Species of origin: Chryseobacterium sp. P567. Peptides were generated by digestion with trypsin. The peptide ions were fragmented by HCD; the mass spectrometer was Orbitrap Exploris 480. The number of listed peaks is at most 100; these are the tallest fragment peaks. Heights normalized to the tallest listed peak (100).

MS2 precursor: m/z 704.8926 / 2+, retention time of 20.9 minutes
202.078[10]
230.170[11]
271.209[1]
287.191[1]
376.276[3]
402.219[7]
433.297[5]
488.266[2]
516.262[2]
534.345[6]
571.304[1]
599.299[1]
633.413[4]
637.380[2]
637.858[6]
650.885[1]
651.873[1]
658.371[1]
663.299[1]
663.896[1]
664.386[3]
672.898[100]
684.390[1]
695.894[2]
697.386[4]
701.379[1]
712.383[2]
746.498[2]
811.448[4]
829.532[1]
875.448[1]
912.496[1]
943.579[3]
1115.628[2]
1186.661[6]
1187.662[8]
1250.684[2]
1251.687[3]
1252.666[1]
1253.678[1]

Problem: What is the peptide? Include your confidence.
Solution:
* [TMT6plex]-GDNM[Oxidation]LVTGK[TMT6plex] (very likely)

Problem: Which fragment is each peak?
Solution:
376.276  y1
433.297  y2
534.345  y3
633.413  y4
746.498  y5
287.191  b1
402.219  b2
516.262  b3
663.299  b4
875.448  b6
829.532  y6-CH4SO
943.579  y7-CH4SO
599.299  b4-CH4SO
712.383  b5-CH4SO
811.448  b6-CH4SO
912.496  b7-CH4SO
488.266  a3
672.898  p-CH4SO++
695.894  p-H2O++
230.170  cleaved tag

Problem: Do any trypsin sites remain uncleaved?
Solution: Count: 0.

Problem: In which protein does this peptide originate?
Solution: Glutamine cyclotransferase (EU348_03015, A0A411DII5, Chryseobacterium indologenes), residues 321 to 329; the same sequence is also encoded elsewhere (other genes: 3).

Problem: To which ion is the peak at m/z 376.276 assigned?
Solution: The identity of the m/z 376.276 peak is y1: the last residue (K), charge 1+.